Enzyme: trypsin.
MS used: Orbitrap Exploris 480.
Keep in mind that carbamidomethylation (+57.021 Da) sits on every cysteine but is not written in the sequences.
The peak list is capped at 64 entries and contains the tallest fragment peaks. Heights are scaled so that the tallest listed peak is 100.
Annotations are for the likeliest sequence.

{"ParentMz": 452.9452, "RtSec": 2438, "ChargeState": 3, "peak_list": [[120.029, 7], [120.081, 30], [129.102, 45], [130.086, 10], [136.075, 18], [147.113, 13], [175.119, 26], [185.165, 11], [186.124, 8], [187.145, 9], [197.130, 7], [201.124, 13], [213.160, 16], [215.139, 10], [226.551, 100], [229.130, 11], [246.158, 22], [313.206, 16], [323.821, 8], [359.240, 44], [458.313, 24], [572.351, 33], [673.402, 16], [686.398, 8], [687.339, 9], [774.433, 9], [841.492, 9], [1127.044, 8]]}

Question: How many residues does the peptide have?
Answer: Length: 12 residues.

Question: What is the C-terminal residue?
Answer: It is arginine (R).

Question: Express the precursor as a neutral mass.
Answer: A neutral mass of 1355.814 Da follows from (m/z − 1.00728) × 3.

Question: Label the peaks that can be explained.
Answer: y1 +R 175.119, y2 +A 246.158, y3 +I 359.240, y4 +V 458.313, y5 +N 572.351, y6 +T 673.402, y2-NH3 229.130

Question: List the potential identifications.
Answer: EKVLITTNVIAR (prob. 0.98)

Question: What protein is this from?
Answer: RNA helicase (DAEQUDRAFT_791938, A0A165PA32, Daedalea quercina), residues 337 to 348; it is shared, with other genes numbering 1.

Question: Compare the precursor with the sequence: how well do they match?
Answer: The deviation from the calculated m/z of 452.9452 is +0.1 ppm.